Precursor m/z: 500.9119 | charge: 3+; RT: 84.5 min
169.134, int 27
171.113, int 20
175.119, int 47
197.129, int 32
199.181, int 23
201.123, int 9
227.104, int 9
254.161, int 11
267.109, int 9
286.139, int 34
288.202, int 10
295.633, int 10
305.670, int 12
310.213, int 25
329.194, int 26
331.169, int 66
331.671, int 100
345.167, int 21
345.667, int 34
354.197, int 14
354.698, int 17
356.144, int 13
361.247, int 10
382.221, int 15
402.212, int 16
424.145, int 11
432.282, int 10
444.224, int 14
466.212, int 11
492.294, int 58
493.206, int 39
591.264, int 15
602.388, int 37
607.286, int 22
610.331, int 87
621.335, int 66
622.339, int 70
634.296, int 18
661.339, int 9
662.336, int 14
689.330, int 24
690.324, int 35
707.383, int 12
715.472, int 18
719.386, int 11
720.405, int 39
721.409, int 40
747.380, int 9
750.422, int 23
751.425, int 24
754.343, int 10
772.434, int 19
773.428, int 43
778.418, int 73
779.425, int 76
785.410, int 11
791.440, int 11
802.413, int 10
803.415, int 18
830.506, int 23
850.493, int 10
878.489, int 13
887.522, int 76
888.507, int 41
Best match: SRDFQLFYDGPR 90%
Molecular formula: C68H97N19O20; Calculated mass: 1499.7157 Da; Share of listed intensity explained: 10%; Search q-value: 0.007; Source protein: Interferon regulatory factor 5 (Irf5, P56477); Taxon: Mus musculus; Precursor neutral mass: 1499.714 Da; Residues whose order the peaks leave open: S1-Q5, G10-P11
Assigned peaks:
ion	m/z
y1	175.119
y3	329.194
y4	444.224
y5	607.286
b5	634.296
b6	747.380
y2-H2O	254.161
y5-NH3 2+	295.633
a6	719.386

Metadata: The sample was taken from Mus musculus. Peptides were produced with trypsin as the protease. Setup: Orbitrap Exploris 480, HCD.